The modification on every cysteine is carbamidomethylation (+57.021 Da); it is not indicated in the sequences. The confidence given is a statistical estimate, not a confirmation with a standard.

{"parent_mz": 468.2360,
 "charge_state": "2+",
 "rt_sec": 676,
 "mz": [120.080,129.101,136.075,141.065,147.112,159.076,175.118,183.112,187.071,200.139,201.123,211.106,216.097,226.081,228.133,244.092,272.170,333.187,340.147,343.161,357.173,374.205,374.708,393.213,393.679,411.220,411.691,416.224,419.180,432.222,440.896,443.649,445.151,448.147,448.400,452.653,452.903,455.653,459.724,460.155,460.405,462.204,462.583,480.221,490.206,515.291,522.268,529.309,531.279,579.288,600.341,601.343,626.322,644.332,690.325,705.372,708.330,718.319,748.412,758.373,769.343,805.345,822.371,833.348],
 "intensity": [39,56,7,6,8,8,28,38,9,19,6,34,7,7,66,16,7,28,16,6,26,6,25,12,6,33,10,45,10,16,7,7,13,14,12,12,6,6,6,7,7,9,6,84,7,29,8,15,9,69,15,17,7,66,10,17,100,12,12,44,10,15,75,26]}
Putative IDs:
1) LNEVM[+15.9949]SAR | confident, 99%
Modifications: oxidation on M5
Chemical formula: C37H66N12O14S
Matched intensity: 60%
Bonds covered: 6 of 7
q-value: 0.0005
Taxon: Caenorhabditis elegans
Observed mass: 934.457 Da
Order not fixed by the main ion series: S6-A7
Matched peaks: 141.065 = internal-SA-H2O, 159.076 = internal-SA, 175.118 = y1, 200.139 = a2, 211.106 = b2-NH3, 216.097 = internal-NE-CO, 226.081 = internal-NE-H2O, 228.133 = b2, 244.092 = internal-NE, 333.187 = y3, 340.147 = b3-NH3, 343.161 = internal-NEV, 357.173 = b3, 411.691 = y7++, 416.224 = y4-CH4SO, 480.221 = y4, 515.291 = y5-CH4SO, 579.288 = y5, 644.332 = y6-CH4SO, 690.325 = y6-H2O, 708.330 = y6, 758.373 = y7-CH4SO, 805.345 = y7-NH3, 822.371 = y7

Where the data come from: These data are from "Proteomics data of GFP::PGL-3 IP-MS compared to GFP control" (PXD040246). The sample was prepared from Caenorhabditis elegans. The digesting enzyme was trypsin. Tandem mass spectra were obtained on Orbitrap Exploris 480 by means of HCD fragmentation.